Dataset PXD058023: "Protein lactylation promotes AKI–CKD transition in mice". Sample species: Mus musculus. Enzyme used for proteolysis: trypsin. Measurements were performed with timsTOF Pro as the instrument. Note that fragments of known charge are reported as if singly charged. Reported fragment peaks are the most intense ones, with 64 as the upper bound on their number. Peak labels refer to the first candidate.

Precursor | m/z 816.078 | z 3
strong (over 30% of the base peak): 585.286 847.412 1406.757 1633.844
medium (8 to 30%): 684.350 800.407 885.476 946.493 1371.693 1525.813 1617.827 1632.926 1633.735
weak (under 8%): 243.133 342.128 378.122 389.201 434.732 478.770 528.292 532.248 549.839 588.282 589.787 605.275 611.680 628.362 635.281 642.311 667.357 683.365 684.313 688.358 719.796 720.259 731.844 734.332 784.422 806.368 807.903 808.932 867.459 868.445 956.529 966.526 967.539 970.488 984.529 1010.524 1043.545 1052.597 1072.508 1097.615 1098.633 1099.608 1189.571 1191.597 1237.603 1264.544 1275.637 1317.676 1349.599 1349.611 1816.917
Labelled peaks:
585.286: y5
684.350: y6
847.412: y7
946.493: y8
1189.571: y11
1349.599: y12
731.844: y13++
784.422: b7
885.476: b8
984.529: b9
1097.615: b10
1371.693: b13
800.407: b15++
867.459: b8-H2O
868.445: b8-NH3
434.732: b8-NH3++
966.526: b9-H2O
342.128: int(PED)
Proposed peptide: LAK[+86.0368]EQGATVLC[+57.0215]GGEVYVPEDPK
P(correct): 0.25
Observed mass: 2445.212 Da